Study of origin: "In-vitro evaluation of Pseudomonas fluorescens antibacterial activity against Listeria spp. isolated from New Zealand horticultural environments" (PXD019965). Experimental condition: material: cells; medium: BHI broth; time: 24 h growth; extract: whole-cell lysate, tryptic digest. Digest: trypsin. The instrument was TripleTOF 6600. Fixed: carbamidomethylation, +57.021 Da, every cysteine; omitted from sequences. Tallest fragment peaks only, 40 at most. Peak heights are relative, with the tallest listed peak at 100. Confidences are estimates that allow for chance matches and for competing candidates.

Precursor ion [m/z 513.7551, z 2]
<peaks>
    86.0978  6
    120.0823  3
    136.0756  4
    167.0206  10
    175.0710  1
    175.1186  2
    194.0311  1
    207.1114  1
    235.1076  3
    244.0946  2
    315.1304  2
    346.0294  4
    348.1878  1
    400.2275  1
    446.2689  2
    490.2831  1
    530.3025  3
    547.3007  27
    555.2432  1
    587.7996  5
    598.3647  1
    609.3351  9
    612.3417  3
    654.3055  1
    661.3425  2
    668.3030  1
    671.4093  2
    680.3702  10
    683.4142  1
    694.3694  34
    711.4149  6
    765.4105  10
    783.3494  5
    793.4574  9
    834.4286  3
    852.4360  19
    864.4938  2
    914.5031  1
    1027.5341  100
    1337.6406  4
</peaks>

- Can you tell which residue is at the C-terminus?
  Arginine, symbol R.

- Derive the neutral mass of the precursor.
  1025.496 Da; that is (m/z − 1.00728) times 2.

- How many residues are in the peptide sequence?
  Residues: 10.

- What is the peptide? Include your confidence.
  SSSAFGMLAR (confidence 99%)

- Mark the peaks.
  [(694.3694, "y6"), (547.3007, "y5"), (852.4360, "y8"), (765.4105, "y7"), (86.0978, "immonium L/I"), (120.0823, "immonium F"), (834.4286, "y8-H2O"), (315.1304, "b4-H2O"), (175.1186, "y1"), (244.0946, "b3-H2O"), (175.0710, "b2"), (490.2831, "y4")]

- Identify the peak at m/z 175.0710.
  The annotation at m/z 175.0710 is b2, which stands for the first 2 residues (SS), charge 1+.

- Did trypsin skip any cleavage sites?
  Count: 0.

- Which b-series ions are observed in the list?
  b2.